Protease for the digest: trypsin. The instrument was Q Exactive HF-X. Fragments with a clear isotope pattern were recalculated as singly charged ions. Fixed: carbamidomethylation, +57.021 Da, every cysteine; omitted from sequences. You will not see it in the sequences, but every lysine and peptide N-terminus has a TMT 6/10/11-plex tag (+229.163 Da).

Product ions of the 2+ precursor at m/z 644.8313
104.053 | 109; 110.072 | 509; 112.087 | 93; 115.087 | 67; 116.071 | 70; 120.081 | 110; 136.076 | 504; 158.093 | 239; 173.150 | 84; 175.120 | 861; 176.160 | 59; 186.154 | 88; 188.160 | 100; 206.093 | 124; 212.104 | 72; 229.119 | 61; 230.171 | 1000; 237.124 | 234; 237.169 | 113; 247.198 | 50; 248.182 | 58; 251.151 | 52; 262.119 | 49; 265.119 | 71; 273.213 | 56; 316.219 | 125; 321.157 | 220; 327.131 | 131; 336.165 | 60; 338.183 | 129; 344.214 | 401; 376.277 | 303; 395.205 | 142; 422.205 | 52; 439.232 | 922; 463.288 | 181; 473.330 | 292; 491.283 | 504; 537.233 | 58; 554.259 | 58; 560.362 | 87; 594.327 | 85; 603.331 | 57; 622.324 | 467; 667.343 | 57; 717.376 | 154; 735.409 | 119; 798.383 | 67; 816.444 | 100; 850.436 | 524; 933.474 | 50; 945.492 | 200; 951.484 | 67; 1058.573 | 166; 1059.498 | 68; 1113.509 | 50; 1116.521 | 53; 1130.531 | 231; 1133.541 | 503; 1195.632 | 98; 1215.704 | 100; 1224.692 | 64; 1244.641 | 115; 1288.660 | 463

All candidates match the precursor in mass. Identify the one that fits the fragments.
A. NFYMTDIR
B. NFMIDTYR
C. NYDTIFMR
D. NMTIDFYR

The answer is B. b and y ion matches: 4 for A, 12 for B, 2 for C and 4 for D.

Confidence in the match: 0.99
Assigned peaks:
y1+	175.120
y2+	338.183
y3+	439.232
y4+	554.259
y5+	667.343
y6+	798.383
b1+	344.214
b2+	491.283
b3+	622.324
b4+	735.409
b5+	850.436
b6+	951.484
y1-NH3+	158.093
y2-NH3+	321.157
y3-NH3+	422.205
y4-NH3+	537.233
b6-H2O+	933.474
a1+	316.219
a2+	463.288
a3+	594.327
parent+	1288.660
ID internal	229.119
TY-CO internal	237.124
TY internal	265.119
immonium M	104.053
immonium R-NH3	112.087
immonium F	120.081
immonium Y	136.076
cleaved tag	230.171